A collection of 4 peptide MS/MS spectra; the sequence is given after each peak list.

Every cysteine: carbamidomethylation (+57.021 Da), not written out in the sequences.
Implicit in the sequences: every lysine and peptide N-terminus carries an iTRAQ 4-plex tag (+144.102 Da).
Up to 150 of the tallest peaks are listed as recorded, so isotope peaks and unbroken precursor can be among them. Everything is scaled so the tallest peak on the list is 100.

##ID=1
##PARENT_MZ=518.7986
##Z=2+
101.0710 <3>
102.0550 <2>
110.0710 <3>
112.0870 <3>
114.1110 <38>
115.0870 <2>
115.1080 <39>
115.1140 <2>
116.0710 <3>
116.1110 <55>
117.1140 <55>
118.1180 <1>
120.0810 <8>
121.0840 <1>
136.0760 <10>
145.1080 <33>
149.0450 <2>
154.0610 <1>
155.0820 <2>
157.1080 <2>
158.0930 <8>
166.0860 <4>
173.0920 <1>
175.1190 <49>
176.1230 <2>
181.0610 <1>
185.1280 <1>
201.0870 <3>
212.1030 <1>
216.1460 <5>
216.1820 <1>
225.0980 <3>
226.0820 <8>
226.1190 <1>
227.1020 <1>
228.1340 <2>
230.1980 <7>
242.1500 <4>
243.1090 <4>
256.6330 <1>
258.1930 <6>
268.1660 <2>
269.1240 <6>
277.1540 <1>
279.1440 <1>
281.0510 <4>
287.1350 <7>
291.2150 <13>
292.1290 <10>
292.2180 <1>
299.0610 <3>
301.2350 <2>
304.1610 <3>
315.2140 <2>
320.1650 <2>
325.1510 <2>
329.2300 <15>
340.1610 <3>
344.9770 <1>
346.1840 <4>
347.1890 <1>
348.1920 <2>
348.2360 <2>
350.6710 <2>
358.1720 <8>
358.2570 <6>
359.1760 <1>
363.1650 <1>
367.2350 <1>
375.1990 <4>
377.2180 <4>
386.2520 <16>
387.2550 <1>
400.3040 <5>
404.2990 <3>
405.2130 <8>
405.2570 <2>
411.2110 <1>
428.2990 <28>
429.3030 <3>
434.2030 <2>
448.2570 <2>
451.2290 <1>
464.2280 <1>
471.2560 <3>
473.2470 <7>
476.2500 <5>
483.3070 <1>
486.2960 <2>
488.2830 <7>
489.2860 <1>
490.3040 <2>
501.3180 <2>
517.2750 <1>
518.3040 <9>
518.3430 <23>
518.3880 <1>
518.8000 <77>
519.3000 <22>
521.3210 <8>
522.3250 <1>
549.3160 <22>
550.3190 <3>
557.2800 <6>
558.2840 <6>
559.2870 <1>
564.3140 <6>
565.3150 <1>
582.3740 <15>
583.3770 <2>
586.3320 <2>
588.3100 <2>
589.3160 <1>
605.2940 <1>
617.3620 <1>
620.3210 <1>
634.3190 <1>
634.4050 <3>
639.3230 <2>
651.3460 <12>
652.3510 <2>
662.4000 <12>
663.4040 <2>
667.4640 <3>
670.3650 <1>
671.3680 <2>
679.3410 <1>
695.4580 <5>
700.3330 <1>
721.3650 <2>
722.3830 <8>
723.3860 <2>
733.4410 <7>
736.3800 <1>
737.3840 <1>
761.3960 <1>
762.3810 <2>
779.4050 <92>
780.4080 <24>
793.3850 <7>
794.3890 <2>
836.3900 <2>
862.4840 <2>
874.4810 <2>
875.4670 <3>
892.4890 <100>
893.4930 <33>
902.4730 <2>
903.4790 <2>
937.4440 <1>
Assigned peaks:
y1+ +R	175.1190
y2+ +E	304.1610
y3+ +A	375.1990
y4+ +L	488.2830
y5+ +Y	651.3460
y6+ +A	722.3830
y7+ +G	779.4050
b1+ +I	258.1930
b2+ +G	315.2140
b3+ +A	386.2520
b4+ +Y	549.3160
b5+ +L	662.4000
b6+ +A	733.4410
b7+ +E	862.4840
y1-H2O+	157.1080
y1-NH3+	158.0930
y2-NH3+	287.1350
y3-NH3+	358.1720
y4-NH3+	471.2560
y5-NH3+	634.3190
y7-H2O+	761.3960
y7-NH3+	762.3810
a1+	230.1980
a3+	358.2570
a4+	521.3210
a5+	634.4050
prec++	518.8000
internal AE-CO	173.0920
internal LA	185.1280
internal AE	201.0870
internal YL	277.1540
internal GAY	292.1290
internal AYL	348.1920
internal GAYL	405.2130
immonium E	102.0550
immonium R-NH3	112.0870
immonium Y	136.0760
intact tag	145.1080
reporter	114.1110
reporter	115.1080
reporter	115.1140
reporter	116.1110
reporter	117.1140
reporter M+1	118.1180
y1+ M+1	176.1230
y3-NH3+ M+1	359.1760
b3+ M+1	387.2550
y4+ M+1	489.2860
prec++ M+1	519.3000
a4+ M+1	522.3250
b4+ M+1	550.3190
y5+ M+1	652.3510
b5+ M+1	663.4040
y6+ M+1	723.3860
y7+ M+1	780.4080
Peptide call: IGAYLAER (prob. 0.99)
Modifications: only the fixed ones; Chemical formula: C44[13C]3H77N12[15N]O13; Calculated mass: 1035.5835 Da; Explained intensity: 61%

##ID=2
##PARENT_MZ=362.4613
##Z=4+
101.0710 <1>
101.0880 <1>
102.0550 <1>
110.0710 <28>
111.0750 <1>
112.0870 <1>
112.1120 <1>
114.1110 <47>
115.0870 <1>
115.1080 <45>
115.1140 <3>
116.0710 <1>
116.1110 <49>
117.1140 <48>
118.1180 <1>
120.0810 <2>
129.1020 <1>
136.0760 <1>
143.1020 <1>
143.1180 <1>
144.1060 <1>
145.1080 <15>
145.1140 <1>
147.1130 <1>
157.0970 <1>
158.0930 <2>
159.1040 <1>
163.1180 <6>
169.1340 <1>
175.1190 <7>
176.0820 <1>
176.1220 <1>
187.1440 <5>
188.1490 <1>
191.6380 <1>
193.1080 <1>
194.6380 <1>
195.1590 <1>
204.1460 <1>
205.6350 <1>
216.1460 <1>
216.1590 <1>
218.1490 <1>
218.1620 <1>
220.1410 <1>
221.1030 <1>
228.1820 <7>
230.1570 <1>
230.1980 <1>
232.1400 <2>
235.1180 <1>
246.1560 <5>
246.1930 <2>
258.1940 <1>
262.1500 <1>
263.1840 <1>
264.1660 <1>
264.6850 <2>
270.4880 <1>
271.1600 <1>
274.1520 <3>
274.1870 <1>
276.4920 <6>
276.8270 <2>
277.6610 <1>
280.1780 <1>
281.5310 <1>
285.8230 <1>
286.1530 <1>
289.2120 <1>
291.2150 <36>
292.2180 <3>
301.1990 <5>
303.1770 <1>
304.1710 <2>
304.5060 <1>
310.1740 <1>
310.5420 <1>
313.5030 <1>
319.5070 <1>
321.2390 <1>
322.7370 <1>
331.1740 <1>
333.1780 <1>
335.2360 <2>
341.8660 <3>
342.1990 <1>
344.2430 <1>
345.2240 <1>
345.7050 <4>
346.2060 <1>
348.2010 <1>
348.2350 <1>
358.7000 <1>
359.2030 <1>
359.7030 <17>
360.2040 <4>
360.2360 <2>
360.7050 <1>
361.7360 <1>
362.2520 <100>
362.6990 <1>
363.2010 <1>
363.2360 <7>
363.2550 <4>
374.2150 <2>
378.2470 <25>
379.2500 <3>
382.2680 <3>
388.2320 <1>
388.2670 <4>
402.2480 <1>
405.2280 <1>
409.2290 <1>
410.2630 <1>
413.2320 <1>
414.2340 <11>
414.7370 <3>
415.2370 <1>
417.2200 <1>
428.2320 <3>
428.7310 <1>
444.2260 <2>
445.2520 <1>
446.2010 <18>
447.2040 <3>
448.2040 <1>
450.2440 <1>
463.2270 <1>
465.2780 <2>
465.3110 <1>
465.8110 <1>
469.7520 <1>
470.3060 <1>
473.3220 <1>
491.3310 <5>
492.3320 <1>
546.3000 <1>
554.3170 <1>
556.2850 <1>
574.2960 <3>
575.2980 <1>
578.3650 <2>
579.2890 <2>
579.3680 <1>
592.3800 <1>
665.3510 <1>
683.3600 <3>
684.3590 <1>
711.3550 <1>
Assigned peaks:
y1+ +K	291.2150
y2+ +S	378.2470
y3+ +L	491.3310
y4+ +T	592.3800
b1+ +E	274.1520
b2+ +G	331.1740
b3+ +D	446.2010
b4++ +K	359.7030
b5++ +H	428.2320
b5+++	285.8230
b6+++ +T	319.5070
y1-NH3+	274.1870
y2-H2O+	360.2360
y3-H2O+	473.3220
b6-H2O++	469.7520
a1+	246.1560
a2+	303.1770
internal KH-CO	382.2680
internal DK	388.2320
internal KH	410.2630
internal GDK	445.2520
immonium E	102.0550
immonium H	110.0710
intact tag	145.1080
reporter	114.1110
reporter	115.1080
reporter	115.1140
reporter	116.1110
reporter	117.1140
immonium H M+1	111.0750
reporter M+1	118.1180
y1+ M+1	292.2180
b4++ M+1	360.2040
b4++ M+2	360.7050
y2+ M+1	379.2500
b5++ M+1	428.7310
b3+ M+1	447.2040
b3+ M+2	448.2040
y3+ M+1	492.3320
Peptide call: EGDKHTLSK (prob. 0.99)
Modifications: only the fixed ones; Chemical formula: C54[13C]9H107N16[15N]3O19; Calculated mass: 1445.8204 Da; Explained intensity: 58%

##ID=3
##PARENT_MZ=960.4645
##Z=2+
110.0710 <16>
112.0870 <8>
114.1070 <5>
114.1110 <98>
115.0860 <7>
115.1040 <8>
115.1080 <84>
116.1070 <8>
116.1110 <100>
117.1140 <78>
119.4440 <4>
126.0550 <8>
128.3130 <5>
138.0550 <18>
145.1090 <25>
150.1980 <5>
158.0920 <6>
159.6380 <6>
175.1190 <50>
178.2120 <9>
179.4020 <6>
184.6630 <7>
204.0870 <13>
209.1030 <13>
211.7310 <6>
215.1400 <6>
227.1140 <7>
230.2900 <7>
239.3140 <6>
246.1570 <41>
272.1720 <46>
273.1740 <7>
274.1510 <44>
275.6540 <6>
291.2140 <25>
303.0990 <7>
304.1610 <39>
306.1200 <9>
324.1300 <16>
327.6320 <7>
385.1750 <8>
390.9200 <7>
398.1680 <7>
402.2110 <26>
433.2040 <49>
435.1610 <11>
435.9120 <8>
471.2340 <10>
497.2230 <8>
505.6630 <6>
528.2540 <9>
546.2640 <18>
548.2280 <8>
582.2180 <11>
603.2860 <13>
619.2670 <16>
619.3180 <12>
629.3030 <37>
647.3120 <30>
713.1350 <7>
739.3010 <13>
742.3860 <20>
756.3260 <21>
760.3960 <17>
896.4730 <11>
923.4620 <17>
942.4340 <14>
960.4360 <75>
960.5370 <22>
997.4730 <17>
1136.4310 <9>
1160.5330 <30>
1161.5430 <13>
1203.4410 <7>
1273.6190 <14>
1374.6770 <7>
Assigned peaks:
y1+ +R	175.1190
y2+ +E	304.1610
y3+ +E	433.2040
y4+ +D	548.2280
y5+ +A	619.2670
y6+ +H	756.3260
y8+ +LQ	997.4730
y9+ +Y	1160.5330
y10+ +I	1273.6190
y11+ +T	1374.6770
b1+ +E	274.1510
b2+ +Q	402.2110
b4+ +SG	546.2640
b5+ +T	647.3120
b6+ +I	760.3960
b7+ +Y	923.4620
y1-NH3+	158.0920
y6-NH3+	739.3010
b3-H2O+	471.2340
b4-H2O+	528.2540
b5-H2O+	629.3030
b6-H2O+	742.3860
a1+	246.1570
a5+	619.3180
internal HA	209.1030
internal TI	215.1400
internal HAD	324.1300
immonium H	110.0710
immonium R-NH3	112.0870
intact tag	145.1090
reporter	114.1070
reporter	114.1110
reporter	115.1040
reporter	115.1080
reporter	116.1070
reporter	116.1110
reporter	117.1140
y9+ M+1	1161.5430
Peptide call: EQSGTIYLQHADEER (prob. 0.99)
Modifications: only the fixed ones; Chemical formula: C78[13C]3H126N23[15N]O30; Calculated mass: 1918.9143 Da; Explained intensity: 70%

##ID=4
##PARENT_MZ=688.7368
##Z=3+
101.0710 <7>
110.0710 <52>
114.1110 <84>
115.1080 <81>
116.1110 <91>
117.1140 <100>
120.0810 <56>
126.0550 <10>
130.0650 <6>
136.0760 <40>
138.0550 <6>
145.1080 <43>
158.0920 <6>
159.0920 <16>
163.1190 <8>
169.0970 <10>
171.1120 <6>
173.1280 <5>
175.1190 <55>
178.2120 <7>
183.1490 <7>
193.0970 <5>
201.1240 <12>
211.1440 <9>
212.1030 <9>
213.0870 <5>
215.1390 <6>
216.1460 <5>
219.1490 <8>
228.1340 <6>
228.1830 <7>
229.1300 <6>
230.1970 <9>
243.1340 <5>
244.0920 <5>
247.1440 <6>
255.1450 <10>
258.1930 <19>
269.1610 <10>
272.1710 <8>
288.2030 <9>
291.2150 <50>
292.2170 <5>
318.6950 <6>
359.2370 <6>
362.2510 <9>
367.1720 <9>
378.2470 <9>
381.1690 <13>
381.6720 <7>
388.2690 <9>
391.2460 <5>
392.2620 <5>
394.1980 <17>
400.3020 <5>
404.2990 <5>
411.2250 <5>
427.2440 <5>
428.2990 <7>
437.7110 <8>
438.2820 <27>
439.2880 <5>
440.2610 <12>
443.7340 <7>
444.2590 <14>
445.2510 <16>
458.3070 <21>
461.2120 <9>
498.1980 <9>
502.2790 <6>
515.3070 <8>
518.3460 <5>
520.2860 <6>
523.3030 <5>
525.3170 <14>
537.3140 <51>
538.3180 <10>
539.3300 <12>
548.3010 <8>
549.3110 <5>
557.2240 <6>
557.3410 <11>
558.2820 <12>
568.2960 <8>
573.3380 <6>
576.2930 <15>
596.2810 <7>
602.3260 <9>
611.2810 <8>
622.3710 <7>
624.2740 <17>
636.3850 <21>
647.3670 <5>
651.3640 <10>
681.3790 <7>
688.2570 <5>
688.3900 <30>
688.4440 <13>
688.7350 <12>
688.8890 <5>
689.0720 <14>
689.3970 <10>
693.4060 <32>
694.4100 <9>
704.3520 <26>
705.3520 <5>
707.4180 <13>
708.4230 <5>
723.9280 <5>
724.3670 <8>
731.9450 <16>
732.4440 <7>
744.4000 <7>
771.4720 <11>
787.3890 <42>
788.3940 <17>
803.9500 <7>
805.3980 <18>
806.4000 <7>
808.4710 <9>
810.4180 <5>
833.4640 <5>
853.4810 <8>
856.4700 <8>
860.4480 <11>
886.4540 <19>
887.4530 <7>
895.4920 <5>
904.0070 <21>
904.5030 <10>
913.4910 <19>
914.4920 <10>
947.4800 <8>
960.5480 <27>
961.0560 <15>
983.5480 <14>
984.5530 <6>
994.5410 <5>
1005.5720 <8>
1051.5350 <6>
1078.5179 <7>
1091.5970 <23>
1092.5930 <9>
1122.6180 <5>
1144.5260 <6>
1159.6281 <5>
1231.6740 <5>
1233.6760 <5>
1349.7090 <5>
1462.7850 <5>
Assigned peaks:
y1+ +R	175.1190
y4+ +IVA	458.3070
y5+ +D	573.3380
y7+ +VV	771.4720
y9+ +PD	983.5480
y13++	731.9450
y16++ +GGE	853.4810
y17++ +T	904.0070
b1+ +L	258.1930
b2+ +T	359.2370
b5+ +GGE	602.3260
b11++	647.3670
b14++ +VVD	803.9500
y1-NH3+	158.0920
y2-NH3+	229.1300
y10-NH3+	1122.6180
y17-NH3++	895.4920
a1+	230.1970
a3+	388.2690
prec+++	688.7350
intact tag	145.1080
reporter	114.1110
reporter	115.1080
reporter	116.1110
reporter	117.1140
prec+++ M+1	689.0720
y13++ M+1	732.4440
y17++ M+1	904.5030
y9+ M+1	984.5530
Peptide call: LTGGEPLIRPDVVDIVAR (prob. 0.90)
Modifications: only the fixed ones; Chemical formula: C89[13C]3H158N25[15N]O27; Calculated mass: 2063.1861 Da; Explained intensity: 33%

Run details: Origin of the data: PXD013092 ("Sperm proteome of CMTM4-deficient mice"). This one is from Mus musculus. Sample conditions: material: sperm; itraq mix: Cmtm4 knockout and wild type. Cleavage enzyme: trypsin. Instrument: Q Exactive.